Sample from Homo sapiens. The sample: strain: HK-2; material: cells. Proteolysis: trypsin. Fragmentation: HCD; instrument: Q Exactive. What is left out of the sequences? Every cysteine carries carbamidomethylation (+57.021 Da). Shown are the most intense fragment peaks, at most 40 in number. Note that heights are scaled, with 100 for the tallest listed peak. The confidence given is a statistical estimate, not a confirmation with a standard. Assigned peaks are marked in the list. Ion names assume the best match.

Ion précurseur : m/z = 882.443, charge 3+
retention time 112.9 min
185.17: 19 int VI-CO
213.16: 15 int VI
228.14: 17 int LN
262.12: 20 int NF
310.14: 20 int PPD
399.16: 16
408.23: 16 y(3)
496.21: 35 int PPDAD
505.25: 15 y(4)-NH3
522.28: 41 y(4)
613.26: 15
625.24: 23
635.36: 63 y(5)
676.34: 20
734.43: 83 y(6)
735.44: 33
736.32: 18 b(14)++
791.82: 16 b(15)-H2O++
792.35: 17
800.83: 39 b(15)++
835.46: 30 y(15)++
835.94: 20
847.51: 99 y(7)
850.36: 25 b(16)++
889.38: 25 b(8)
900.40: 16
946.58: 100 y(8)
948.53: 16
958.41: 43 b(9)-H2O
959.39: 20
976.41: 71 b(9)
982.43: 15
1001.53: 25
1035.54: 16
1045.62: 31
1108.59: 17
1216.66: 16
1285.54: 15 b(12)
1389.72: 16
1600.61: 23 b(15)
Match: IYSHDGTDSPPDADEVVIVLNNFK (90%)
PTMs: none; Intensity explained: 72%; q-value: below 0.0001; Protein: UDP-glucose:glycoprotein glucosyltransferase 1 (UGGT1, Q9NYU2); Species: Homo sapiens; Precursor neutral mass: 2644.307 Da